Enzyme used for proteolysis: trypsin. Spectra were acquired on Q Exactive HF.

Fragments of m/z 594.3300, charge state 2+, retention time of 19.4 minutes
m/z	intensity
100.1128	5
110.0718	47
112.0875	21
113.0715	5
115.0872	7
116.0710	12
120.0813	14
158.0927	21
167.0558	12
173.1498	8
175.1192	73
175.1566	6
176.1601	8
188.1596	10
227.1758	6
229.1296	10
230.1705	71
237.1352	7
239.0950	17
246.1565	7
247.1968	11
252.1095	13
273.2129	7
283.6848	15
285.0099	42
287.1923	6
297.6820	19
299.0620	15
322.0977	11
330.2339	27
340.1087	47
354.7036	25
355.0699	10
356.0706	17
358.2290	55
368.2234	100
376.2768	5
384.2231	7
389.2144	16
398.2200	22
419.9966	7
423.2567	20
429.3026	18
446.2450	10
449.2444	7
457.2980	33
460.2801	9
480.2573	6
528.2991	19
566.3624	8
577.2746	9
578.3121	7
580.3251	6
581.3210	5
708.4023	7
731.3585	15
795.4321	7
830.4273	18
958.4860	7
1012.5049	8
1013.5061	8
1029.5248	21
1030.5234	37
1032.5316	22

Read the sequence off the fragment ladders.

At charge 2+, a precursor m/z of 594.3300 gives a neutral mass of 1186.645 Da.

Beginning at water plus a proton (19.018), read the y ions from the C-terminus:
y1 175.1192: +156.1014 = R
y2 246.1565: +71.0373 = A
y4 480.2573: +234.1008 = tentatively A + Y, or F + S, or H + P, order unknown
y6 731.3585: +251.1012 = tentatively H + N, order unknown
y7 830.4273: +99.0688 = V
Mass difference, last y ion to MH+: 357.23 = Q with the terminal +229.16

b ions read from the N-terminal end; the starting point is a proton (1.007):
b1 358.2290: +357.2217 = Q with the terminal +229.16
b2 457.2980: +99.0690 = V
b4 708.4023: +251.1043 = tentatively H + N, order unknown
b5 795.4321: +87.0298 = S
How far from the last b ion to MH+ minus water? 374.21 = residues left unassigned

Joining the ladders at b 795.4321 and y 246.1565: 147.07 = F

The steps fix [TMT6plex]-QV(251.1043 Da)SFAR, where a mass stands for residues that they leave open.

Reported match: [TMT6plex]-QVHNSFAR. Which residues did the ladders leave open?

251.1043: HN, 251.102 by calculation
Whole peptide: calculated 1186.641 Da, measured 1186.645.

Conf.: 99%
Peak assignments: imm H (110.0718); imm R-NH3 (112.0875); imm F (120.0813); y1-NH3 (158.0927); y1 (175.1192); y2-NH3 (229.1296); tag ion (230.1705); y2 (246.1565); a1 (330.2339); b4 2+ (354.7036); b1 (358.2290); b5-H2O 2+ (389.2144); b5 2+ (398.2200); a2 (429.3026); b2 (457.2980); y4 (480.2573); a3 (566.3624); y5-NH3 (577.2746); b4 (708.4023); y6 (731.3585); b5 (795.4321); y7 (830.4273)